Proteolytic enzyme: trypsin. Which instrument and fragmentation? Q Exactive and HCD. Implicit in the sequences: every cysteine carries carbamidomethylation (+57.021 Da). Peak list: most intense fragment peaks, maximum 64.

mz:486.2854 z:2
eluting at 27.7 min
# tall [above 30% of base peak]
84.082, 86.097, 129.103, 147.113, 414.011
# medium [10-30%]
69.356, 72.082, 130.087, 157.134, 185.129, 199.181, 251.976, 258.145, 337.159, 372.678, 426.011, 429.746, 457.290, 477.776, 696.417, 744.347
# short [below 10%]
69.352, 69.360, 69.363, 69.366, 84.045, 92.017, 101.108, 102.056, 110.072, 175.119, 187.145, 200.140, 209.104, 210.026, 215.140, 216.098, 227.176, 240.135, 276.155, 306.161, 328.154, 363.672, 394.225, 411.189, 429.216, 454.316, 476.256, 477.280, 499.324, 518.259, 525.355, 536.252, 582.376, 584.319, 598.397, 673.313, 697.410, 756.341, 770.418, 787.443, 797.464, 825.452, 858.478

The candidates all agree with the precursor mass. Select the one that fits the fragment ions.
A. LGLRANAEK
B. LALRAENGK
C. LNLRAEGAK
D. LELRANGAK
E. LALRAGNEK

E; LALRAGNEK. Matched b and y ion counts: 6 for A, 10 for B, 5 for C, 5 for D and 13 for E.

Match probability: 0.99
Ions assigned:
- imm E-18, 84.05
- imm K-17, 84.08
- imm L/I, 86.10
- imm K, 101.11
- imm E, 102.06
- y1-18, 129.10
- y1-17, 130.09
- y1, 147.11
- a2, 157.13
- b2, 185.13
- y2-18, 258.15
- y2, 276.16
- y7^2, 394.23
- y4-18, 429.22
- y8^2, 429.75
- b4, 454.32
- precursor-18^2, 477.28
- precursor-17^2, 477.78
- y5, 518.26
- b5, 525.36
- b6, 582.38
- b7, 696.42
- y7-17, 770.42
- y7, 787.44
- a8, 797.46
- b8, 825.45
- y8, 858.48